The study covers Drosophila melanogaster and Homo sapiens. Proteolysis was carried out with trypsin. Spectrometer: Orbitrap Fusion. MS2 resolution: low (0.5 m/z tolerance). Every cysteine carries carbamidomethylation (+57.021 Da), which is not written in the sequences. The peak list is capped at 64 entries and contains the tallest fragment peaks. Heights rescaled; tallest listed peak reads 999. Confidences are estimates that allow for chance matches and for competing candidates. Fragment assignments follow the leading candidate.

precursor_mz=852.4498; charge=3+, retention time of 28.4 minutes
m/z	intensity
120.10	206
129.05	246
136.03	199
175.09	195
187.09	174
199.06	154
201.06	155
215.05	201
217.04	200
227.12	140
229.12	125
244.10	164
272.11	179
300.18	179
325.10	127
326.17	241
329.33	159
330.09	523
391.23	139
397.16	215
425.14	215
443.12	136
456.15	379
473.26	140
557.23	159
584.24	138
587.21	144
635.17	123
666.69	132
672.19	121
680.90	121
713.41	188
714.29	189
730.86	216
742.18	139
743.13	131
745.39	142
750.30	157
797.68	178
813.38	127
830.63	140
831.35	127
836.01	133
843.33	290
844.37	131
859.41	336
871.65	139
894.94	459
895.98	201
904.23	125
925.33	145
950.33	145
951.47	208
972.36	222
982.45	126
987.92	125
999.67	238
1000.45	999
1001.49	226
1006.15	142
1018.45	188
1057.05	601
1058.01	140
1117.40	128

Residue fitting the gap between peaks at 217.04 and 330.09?
The step is 113.05; leucine or isoleucine (L/I) has residue mass 113.08 and matches it.

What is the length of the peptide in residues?
Number of residues: 23.

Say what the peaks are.
175.09 y1; 199.06 b2-H2O; 217.04 b2; 229.12 y2-NH3 or y4^2+; 330.09 b3; 443.12 b4; 456.15 y4; 557.23 b5; 584.24 y5; 713.41 y6; 730.86 y12^2+; 831.35 y14^2+; 859.41 y15^2+; 894.94 y16^2+; 951.47 y17^2+; 972.36 y8; 982.45 b10; 1000.45 y18^2+; 1057.05 y19^2+

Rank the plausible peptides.
TDLINPIAGSLCQTVQMEKPIAR
Certainty: 99%